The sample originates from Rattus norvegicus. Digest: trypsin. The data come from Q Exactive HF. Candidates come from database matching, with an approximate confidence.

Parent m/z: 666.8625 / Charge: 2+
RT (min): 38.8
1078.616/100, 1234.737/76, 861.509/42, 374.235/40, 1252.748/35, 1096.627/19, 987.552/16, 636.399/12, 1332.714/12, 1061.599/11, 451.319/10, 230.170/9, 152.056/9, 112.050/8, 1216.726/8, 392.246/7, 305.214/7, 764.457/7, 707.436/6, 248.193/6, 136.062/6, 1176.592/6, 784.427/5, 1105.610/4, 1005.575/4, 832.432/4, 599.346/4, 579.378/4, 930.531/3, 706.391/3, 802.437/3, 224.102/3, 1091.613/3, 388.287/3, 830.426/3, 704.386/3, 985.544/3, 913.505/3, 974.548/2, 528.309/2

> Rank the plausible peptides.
{"(+304.21)-S(+79.97)PGAGQK(+304.21)": "99%"}

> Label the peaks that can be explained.
| m/z | ion |
|---|---|
| 305.21 | tag ion |
| 451.32 | y1 |
| 528.31 | b3-H3PO4 |
| 579.38 | y2 |
| 599.35 | b4-H3PO4 |
| 636.40 | y3 |
| 707.44 | y4 |
| 764.46 | y5 |
| 784.43 | b6-H3PO4 |
| 861.51 | y6 |
| 1332.71 | parent |

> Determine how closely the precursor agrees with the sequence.
By calculation the m/z is 666.8621, which means an error of +0.7 ppm.

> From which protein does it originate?
Sphingomyelin phosphodiesterase 3 (Smpd3, O35049), residues 587 to 593 (shared; other genes: 1).